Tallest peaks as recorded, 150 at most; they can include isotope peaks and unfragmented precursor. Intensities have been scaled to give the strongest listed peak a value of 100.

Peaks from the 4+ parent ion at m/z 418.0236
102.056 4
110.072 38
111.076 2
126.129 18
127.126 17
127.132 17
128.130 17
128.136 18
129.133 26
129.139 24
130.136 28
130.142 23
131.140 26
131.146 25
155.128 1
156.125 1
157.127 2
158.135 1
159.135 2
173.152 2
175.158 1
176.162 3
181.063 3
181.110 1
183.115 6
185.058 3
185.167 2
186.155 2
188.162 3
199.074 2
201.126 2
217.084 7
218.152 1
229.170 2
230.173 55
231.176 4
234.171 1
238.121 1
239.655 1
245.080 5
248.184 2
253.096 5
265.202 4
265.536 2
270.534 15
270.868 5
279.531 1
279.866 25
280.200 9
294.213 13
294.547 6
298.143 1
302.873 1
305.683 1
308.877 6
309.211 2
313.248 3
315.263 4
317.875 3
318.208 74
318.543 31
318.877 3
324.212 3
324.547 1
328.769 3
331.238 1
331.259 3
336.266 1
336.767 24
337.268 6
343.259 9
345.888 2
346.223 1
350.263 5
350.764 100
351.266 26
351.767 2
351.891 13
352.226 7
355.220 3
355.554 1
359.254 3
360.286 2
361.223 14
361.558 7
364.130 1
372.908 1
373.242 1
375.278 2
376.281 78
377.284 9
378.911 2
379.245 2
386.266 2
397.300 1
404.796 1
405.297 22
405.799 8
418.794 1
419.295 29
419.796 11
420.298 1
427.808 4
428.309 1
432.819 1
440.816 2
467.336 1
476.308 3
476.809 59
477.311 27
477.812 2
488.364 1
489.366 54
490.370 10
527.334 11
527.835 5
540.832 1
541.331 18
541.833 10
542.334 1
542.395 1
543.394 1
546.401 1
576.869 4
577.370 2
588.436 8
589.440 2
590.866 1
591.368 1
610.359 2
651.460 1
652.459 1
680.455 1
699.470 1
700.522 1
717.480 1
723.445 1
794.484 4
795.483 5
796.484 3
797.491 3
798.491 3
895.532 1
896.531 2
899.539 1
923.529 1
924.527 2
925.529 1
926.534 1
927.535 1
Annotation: 376.281 y1, 489.366 y2, 588.436 y3, 717.480 y4, 343.259 b1, 700.522 b2, 350.764 b2++, 279.866 b3+++, 476.809 b4++, 318.208 b4+++, 541.331 b5++, 361.223 b5+++, 590.866 b6++, 359.254 y1-NH3, 699.470 y4-H2O, 315.263 a1, 217.084 int DE-CO, 245.080 int DE, 253.096 int HD, 610.359 int K[TMT6plex]HD, 102.056 imm E, 110.072 imm H, 230.173 tag ion, 126.129 reporter, 127.126 reporter, 127.132 reporter, 128.130 reporter, 128.136 reporter, 129.133 reporter, 129.139 reporter, 130.136 reporter, 130.142 reporter, 131.140 reporter, 131.146 reporter, 111.076 imm H iso1, 231.176 tag ion iso1, 280.200 b3+++ iso1, 318.543 b4+++ iso1, 318.877 b4+++ iso2, 351.266 b2++ iso1, 351.767 b2++ iso2, 361.558 b5+++ iso1, 377.284 y1 iso1, 477.311 b4++ iso1, 477.812 b4++ iso2, 490.370 y2 iso1, 541.833 b5++ iso1, 542.334 b5++ iso2, 589.440 y3 iso1, 591.368 b6++ iso1
Proposed sequence: [TMT6plex]-IK[TMT6plex]HDEVLK[TMT6plex]
Confidence in the match: firm
Chemical formula: C68[13C]12H136N15[15N]3O19; Bond coverage: 7 of 7; Source protein: Peptidase M16 domain protein (Dhaf_3667, B8FQZ7); Location: 192-199; Organism: Desulfitobacterium hafniense; Neutral mass: 1668.065 Da; Residues the ladder does not order: none

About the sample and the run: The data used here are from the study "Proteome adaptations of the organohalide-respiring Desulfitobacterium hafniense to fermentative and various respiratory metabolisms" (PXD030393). The sample was taken from Desulfitobacterium hafniense DCB-2. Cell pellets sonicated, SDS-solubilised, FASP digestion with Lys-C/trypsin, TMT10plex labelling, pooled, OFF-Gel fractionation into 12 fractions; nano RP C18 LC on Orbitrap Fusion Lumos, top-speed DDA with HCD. Sample conditions: strain: DCB-2; material: cells; extract: OFF-Gel peptide fraction; fraction: 09. enzyme=trypsin. Spectra were recorded on Orbitrap Fusion Lumos using HCD fragmentation.